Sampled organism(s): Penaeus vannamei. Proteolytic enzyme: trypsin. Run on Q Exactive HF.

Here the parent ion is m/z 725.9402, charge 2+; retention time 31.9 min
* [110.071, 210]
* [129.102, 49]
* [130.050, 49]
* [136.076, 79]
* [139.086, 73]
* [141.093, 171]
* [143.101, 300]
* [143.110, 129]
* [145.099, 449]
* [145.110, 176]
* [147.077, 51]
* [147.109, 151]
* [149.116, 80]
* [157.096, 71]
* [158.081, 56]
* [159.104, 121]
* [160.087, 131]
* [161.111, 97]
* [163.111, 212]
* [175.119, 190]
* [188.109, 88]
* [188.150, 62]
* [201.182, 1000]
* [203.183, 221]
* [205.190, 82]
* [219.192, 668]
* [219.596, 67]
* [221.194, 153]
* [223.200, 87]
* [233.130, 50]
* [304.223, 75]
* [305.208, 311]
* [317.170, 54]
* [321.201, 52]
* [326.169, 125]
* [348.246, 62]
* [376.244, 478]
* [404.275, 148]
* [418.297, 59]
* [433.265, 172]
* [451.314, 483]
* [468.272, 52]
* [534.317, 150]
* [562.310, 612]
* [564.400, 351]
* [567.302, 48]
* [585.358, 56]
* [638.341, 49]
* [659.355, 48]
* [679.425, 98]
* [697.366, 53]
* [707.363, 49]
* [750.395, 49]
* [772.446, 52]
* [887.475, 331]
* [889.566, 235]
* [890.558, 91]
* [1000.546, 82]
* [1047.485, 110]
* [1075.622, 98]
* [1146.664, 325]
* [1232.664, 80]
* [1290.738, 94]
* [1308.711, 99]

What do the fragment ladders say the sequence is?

The neutral mass is 1449.866 Da for the 2+ precursor at m/z 725.9402.

Here is the y series, read from the C-terminus and starting from water plus a proton (19.018):
y1 451.314: +432.296 = K(+304.21)
y2 564.400: +113.086 = L/I
y3 679.425: +115.025 = D
y5 889.566: +210.141 = a gap that may be L/I + P (this step gives no order)
y7 1075.622: +186.056 = a gap that may be A + D, or E + G (this step gives no order)
From the last y ion to the whole peptide (MH+): 375.25 = A with the terminal +304.21

b ladder from the N-terminus, baseline proton = 1.007:
b1 376.244: +375.237 = A with the terminal +304.21
b2 433.265: +57.021 = G
b3 562.310: +129.045 = E
b4 659.355: +97.045 = P
b5 772.446: +113.091 = L/I
b6 887.475: +115.029 = D
b7 1000.546: +113.071 = L/I
Remaining mass between the last b ion and MH+ - H2O: 432.32 = K(+304.21)

Match: [iTRAQ8plex]-AGEPIDIK[iTRAQ8plex], calculated mass 1449.865 Da. Telling L from I takes more than these masses.

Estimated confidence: 99%
Peak identities: y1 at 451.31, y2 at 564.40, y3 at 679.43, y5 at 889.57, y7 at 1075.62, b1 at 376.24, b2 at 433.27, b3 at 562.31, b4 at 659.36, b5 at 772.45, b6 at 887.48, b7 at 1000.55, a1 at 348.25, a3 at 534.32, internal-PID at 326.17, intact tag at 305.21